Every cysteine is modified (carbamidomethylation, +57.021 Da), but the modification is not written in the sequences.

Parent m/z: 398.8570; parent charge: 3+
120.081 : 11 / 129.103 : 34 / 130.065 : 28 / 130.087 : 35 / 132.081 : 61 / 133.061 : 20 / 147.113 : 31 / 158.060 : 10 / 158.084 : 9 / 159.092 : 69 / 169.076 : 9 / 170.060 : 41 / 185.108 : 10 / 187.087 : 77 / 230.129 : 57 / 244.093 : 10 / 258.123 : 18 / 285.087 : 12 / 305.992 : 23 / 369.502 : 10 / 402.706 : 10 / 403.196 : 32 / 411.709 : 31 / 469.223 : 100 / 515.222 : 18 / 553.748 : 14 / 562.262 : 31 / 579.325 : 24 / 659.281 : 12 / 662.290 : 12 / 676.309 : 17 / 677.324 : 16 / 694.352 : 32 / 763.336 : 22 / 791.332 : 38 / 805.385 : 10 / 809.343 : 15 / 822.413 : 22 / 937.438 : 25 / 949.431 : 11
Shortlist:
1) AWDQDRFEK - 99%
Modified residues: none
Theoretical neutral mass: 1193.5465 Da
Share of listed intensity explained: 59%
Bond coverage: 6 of 8
Organism: Homo sapiens
Measured neutral mass: 1193.549 Da
Order taken from the database: R6-E8
Peak identities: 120.081 immonium F; 129.103 y1-H2O; 130.087 y1-NH3; 147.113 y1; 159.092 immonium W; 230.129 a2; 244.093 int DQ; 258.123 b2; 402.706 y6-H2O^2+; 403.196 y6-NH3^2+; 411.709 y6^2+; 469.223 y7^2+; 515.222 int DQDR; 553.748 y8-NH3^2+; 562.262 y8^2+; 579.325 y4; 677.324 y5-NH3; 694.352 y5; 805.385 y6-NH3; 822.413 y6; 937.438 y7

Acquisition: The sample was obtained from Homo sapiens. Frag. method: HCD.